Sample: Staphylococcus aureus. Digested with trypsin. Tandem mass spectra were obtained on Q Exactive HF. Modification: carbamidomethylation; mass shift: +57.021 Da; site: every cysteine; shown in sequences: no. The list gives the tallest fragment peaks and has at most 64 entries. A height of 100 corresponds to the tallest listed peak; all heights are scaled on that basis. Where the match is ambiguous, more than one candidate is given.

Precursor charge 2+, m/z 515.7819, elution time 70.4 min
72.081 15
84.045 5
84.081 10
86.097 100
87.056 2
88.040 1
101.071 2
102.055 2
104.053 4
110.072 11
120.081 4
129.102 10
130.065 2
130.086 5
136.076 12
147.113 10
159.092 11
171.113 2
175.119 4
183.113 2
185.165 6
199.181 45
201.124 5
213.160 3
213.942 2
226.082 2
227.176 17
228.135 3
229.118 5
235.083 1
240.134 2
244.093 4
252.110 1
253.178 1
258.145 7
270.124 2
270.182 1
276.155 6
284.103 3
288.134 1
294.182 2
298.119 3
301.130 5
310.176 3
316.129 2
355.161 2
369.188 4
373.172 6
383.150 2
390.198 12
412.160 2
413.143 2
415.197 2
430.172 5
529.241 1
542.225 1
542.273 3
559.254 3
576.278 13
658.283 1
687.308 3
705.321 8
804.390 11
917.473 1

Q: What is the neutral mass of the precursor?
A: The expression (m/z − 1.00728) × 2 evaluates to 1029.549 Da.

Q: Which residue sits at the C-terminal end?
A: That is lysine (K).

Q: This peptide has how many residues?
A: A total of 8 residues.

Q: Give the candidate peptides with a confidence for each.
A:
  LLVEWNEK (firm)

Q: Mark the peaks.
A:
mz,ion
72.081,imm V
84.045,imm E-H2O
84.081,imm K-NH3
86.097,imm L/I
87.056,imm N
102.055,imm E
129.102,y1-H2O
130.086,y1-NH3
147.113,y1
159.092,imm W
185.165,int LV-CO
199.181,a2
201.124,int VE-CO
213.160,int LV
226.082,int NE-H2O
227.176,b2
229.118,int VE
244.093,int NE
258.145,y2-H2O
276.155,y2
288.134,int EW-CO
298.119,int EW-H2O
301.130,int WN
316.129,int EW
373.172,y3-NH3
390.198,y3
412.160,int EWN-H2O
415.197,int VEW
430.172,int EWN
529.241,int VEWN
559.254,y4-NH3
576.278,y4
687.308,y5-H2O
705.321,y5
804.390,y6
917.473,y7

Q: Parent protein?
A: Ribosomal RNA small subunit methyltransferase G (rsmG, P64239), residues 31 to 38.